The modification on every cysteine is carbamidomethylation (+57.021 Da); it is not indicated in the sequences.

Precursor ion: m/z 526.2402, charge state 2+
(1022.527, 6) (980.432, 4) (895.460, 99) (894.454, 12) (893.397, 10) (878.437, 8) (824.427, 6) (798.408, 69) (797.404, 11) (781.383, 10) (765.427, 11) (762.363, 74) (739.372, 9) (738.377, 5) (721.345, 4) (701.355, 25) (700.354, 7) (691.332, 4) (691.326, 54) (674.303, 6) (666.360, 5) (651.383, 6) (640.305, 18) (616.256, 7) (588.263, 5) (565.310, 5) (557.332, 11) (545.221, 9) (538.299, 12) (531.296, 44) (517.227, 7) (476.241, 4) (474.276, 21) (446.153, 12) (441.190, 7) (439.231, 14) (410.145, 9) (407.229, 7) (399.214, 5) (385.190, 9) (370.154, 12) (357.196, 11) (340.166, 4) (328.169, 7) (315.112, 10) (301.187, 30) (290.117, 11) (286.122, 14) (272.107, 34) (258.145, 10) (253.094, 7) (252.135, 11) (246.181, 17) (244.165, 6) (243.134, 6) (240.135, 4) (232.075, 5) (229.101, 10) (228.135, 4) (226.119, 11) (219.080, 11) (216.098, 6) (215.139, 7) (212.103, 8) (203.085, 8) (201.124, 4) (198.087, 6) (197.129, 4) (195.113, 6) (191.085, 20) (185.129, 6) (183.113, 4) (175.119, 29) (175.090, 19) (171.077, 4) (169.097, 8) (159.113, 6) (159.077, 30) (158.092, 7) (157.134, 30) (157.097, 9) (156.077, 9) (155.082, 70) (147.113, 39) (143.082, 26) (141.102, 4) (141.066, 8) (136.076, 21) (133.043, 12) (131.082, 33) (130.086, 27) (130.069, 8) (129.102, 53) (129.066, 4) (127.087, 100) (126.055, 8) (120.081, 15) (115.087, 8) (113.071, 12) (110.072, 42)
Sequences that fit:
1. ASMACGPMVK: very high
Modified residues: only the fixed ones
Monoisotopic mass: 1050.4660 Da
Mass error: -0.2 ppm
Bond coverage: 8 of 9
Order not fixed by the main ion series: P7-M8
Ion assignments: {"y1": 147.113, "y2": 246.181, "y4": 474.276, "y5": 531.296, "y6": 691.326, "y7": 762.363, "y8": 893.397, "y9": 980.432, "b2": 159.077, "b3": 290.117, "y1-18": 129.102, "y1-17": 130.086, "y6-17": 674.303, "b2-18": 141.066, "b3-18": 272.107, "a2": 131.082, "int GPM": 286.122, "int CGP": 315.112, "int PMV": 328.169, "int GPMV": 385.190, "int CGPM": 446.153, "imm C(cam)": 133.043}

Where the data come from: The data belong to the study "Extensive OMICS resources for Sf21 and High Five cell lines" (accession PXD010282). The study's record names Spodoptera frugiperda and Trichoplusia ni. Experimental condition: strain: Sf21; material: cells; extract: tryptic peptides, high pH reversed-phase prefractionated; method: MaxQuant Andromeda peak list, HCD FTMS. Digest: trypsin. Processing: isotope clusters collapsed and converted to charge 1; other peaks left as measured.